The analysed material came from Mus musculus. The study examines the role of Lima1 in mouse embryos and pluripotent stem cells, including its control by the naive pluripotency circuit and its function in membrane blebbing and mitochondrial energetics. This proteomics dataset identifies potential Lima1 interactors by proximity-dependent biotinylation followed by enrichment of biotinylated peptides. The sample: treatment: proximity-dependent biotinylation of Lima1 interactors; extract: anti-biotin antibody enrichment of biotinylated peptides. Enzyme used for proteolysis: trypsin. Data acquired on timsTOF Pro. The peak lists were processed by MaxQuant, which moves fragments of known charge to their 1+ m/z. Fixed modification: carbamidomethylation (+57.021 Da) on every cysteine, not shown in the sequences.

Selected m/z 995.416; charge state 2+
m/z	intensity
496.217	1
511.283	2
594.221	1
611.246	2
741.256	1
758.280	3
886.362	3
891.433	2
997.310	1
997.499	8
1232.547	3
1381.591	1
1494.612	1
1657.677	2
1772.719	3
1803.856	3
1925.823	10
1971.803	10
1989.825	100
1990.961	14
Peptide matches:
1. AFNYDM(+15.99)PEDSDTYLHR (highly likely, 90%)
Mods: oxidation on M6; Molecular formula: C86H120N22O31S; Explained intensity: 70%; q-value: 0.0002; Species: Mus musculus; Precursor neutral mass: 1988.817 Da; Cleavage: one end was not made by the enzyme; Order not fixed by the main ion series: A1-F2, P7-D9, S10-R16
Peaks accounted for: 891.433 -> y(7)+, 1232.547 -> y(10)+, 1494.612 -> y(12)+, 1657.677 -> y(13)+, 886.362 -> y(14)++, 496.217 -> b(4)+, 611.246 -> b(5)+, 758.280 -> b(6)+, 594.221 -> b(5)-NH3+, 741.256 -> b(6)-NH3+, 1989.825 -> precursor+